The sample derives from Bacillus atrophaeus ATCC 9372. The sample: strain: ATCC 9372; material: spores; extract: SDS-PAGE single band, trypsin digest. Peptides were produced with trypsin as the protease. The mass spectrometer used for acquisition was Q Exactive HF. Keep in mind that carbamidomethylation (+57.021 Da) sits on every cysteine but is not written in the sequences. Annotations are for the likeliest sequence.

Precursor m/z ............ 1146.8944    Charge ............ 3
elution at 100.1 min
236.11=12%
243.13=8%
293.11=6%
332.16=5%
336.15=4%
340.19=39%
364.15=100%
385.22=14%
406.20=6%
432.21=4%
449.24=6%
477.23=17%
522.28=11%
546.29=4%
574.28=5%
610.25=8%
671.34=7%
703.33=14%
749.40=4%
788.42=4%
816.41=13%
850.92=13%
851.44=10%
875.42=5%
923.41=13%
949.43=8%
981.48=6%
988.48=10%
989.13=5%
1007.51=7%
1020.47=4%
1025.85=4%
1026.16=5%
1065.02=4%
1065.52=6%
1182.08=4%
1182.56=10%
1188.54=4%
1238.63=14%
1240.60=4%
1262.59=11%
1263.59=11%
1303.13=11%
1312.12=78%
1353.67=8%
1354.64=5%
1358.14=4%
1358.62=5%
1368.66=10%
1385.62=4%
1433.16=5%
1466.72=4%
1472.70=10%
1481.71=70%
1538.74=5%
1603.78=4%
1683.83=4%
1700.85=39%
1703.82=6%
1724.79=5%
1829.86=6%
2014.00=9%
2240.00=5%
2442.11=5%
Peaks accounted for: 385.22 [y3], 522.28 [y4], 749.40 [y6], 981.48 [y8], 1238.63 [y10], 1353.67 [y11], 1466.72 [y12], 1603.78 [y13], 1700.85 [y14], 850.92 [y14²⁺], 2014.00 [y17], 1007.51 [y17²⁺], 1065.02 [y18²⁺], 1182.08 [y20²⁺], 1263.59 [y21²⁺], 1312.12 [y22²⁺], 1368.66 [y23²⁺], 1481.71 [y25²⁺], 1025.85 [y26³⁺], 364.15 [b3], 477.23 [b4], 574.28 [b5], 703.33 [b6], 816.41 [b7], 432.21 [y7-NH3²⁺], 1683.83 [y14-NH3], 1303.13 [y22-H2O²⁺], 1472.70 [y25-H2O²⁺], 336.15 [a3], 449.24 [a4], 546.29 [a5], 788.42 [a7], 243.13 [int(EL)], 293.11 [int(YE)], 332.16 [int(PYA)], 340.19 [int(ELP)], 406.20 [int(YEL)], 610.25 [int(PYAYD)], 671.34 [int(PELPYA)], 1065.52 [y18²⁺ 13C]
Shortlist:
- AYELPELPYAYDALEPHIDKETMNIHHTK, very strong
Chemical formula: C156H232N38O48S | Explained intensity: 79% | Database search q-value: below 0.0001 | From protein: Superoxide dismutase (BATR1942_10825, A0ABM5LYY9) | Protein positions: 2-30 | Neutral mass: 3437.661 Da